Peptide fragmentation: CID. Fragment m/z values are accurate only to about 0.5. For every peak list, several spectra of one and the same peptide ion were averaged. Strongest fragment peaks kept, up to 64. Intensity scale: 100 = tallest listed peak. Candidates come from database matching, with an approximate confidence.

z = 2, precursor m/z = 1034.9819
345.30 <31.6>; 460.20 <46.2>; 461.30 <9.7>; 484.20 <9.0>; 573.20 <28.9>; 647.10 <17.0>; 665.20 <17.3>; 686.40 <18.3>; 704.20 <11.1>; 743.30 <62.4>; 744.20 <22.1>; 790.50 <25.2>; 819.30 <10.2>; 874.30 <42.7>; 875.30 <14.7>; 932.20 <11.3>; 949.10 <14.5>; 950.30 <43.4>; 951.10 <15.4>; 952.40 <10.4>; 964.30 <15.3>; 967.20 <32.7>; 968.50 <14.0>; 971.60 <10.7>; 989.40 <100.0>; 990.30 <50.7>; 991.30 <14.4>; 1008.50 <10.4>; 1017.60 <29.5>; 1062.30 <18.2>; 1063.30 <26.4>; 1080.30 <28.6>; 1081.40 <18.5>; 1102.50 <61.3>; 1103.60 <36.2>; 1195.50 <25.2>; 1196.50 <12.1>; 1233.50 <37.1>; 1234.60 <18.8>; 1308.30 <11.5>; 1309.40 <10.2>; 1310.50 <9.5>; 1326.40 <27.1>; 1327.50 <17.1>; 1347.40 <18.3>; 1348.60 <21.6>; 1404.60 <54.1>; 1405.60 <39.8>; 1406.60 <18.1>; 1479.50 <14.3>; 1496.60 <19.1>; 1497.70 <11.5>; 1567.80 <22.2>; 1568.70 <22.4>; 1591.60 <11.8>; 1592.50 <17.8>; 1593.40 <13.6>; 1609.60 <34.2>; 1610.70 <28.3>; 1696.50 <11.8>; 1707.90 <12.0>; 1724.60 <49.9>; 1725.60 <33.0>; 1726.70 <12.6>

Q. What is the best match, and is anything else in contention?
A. AATEEYGNMIDMGILDPTK (confidence 0.99)

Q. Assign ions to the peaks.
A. 460.20 is y4; 461.30 is y4 isotope; 573.20 is y5; 647.10 is b6-H2O; 665.20 is b6; 686.40 is y6; 704.20 is b7-H2O; 743.30 is y7; 744.20 is y7 isotope; 819.30 is b8-NH3; 874.30 is y8; 875.30 is y8 isotope; 964.30 is y17++; 967.20 is b9; 989.40 is y9; 990.30 is y9 isotope; 1062.30 is b10-H2O; 1063.30 is b10-NH3; 1080.30 is b10; 1081.40 is b10 isotope; 1102.50 is y10; 1103.60 is y10 isotope; 1195.50 is b11; 1196.50 is b11 isotope; 1233.50 is y11; 1234.60 is y11 isotope; 1326.40 is b12; 1327.50 is b12 isotope; 1347.40 is y12; 1404.60 is y13; 1405.60 is y13 isotope; 1479.50 is b14-NH3; 1496.60 is b14; 1497.70 is b14 isotope; 1591.60 is b15-H2O; 1592.50 is b15-NH3; 1593.40 is b15-NH3 isotope; 1609.60 is b15; 1610.70 is b15 isotope; 1724.60 is b16; 1725.60 is b16 isotope

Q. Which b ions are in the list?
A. b6, b9, b10, b11, b12, b14, b15 and b16.

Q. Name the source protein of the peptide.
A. Chaperonin GroEL (groEL, P0A6F5), residues 480 to 498.